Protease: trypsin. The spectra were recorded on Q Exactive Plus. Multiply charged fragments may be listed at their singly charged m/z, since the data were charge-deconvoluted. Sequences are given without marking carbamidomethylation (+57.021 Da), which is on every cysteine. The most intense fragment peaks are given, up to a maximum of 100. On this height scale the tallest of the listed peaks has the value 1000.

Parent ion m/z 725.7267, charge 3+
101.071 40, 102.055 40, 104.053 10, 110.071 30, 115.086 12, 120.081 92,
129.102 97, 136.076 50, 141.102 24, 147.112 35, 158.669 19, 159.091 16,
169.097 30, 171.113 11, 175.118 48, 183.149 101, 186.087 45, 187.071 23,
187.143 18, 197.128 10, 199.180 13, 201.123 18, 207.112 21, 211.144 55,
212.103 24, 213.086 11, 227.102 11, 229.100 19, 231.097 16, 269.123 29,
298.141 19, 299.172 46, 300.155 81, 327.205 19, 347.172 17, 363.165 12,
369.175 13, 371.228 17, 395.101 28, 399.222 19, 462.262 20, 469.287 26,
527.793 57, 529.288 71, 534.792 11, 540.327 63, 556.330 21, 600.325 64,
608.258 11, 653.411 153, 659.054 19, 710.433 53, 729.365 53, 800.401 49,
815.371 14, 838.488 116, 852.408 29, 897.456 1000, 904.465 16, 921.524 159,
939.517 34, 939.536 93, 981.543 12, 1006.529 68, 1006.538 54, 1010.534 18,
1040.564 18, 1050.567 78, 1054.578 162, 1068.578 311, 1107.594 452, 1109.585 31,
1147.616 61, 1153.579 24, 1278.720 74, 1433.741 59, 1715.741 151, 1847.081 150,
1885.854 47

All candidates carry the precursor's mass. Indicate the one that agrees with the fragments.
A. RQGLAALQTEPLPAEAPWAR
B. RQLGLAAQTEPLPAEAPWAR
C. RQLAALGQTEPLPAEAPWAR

C, that is, RQLAALGQTEPLPAEAPWAR. The b and y ion matches total 15 for A, 14 for B and 18 for C.

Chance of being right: 99%
Marked peaks: {"y1": 175.118, "y4": 529.288, "y5": 600.325, "y6": 729.365, "y7": 800.401, "y8": 897.456, "y9": 1010.534, "y10": 1107.594, "b4": 469.287, "b5": 540.327, "b6": 653.411, "b6++": 327.205, "b7": 710.433, "b8": 838.488, "b9": 939.536, "b10": 1068.578, "b10++": 534.792, "b12": 1278.720, "b9-H2O": 921.524, "b10-H2O": 1050.567, "b11-H2O": 1147.616, "internal-PA-CO": 141.102, "internal-PA": 169.097, "internal-LG": 171.113, "internal-PL-CO": 183.149, "internal-GQ": 186.087, "internal-PL": 211.144, "internal-TE-H2O": 213.086, "internal-EP": 227.102, "internal-TE": 231.097, "internal-PAE": 298.141, "internal-LGQ": 299.172, "internal-PAEA": 369.175, "imm. Q": 101.071, "imm. E": 102.055, "imm. W": 159.091}